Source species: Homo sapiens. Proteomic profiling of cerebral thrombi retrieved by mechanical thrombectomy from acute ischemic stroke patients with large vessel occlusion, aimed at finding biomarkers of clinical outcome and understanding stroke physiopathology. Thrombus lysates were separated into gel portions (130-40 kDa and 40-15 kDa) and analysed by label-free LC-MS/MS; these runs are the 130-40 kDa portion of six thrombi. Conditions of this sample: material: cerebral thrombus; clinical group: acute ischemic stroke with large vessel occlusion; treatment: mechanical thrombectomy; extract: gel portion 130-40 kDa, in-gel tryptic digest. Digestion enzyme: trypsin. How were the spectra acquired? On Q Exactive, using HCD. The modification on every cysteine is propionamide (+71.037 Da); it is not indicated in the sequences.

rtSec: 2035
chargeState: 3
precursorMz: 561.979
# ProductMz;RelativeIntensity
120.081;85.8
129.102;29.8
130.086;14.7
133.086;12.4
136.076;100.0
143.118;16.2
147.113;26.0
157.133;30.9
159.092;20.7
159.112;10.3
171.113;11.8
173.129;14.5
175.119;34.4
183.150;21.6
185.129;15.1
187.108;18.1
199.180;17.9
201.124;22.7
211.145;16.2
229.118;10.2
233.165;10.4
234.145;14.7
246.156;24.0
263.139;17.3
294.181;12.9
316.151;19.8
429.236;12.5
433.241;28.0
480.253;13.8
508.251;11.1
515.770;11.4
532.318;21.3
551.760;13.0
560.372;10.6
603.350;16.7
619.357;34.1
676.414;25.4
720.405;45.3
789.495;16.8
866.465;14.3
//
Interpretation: TDVLILPEEVEWIK
Estimated probability: 0.60
Alternatives: something else, 0.40
Measured neutral mass: 1682.915 Da
Fragment matches:
147.113: y1
316.151: b3
429.236: b4
129.102: y1-H2O
130.086: y1-NH3
619.357: y10-H2O^2+
159.092: Imm-W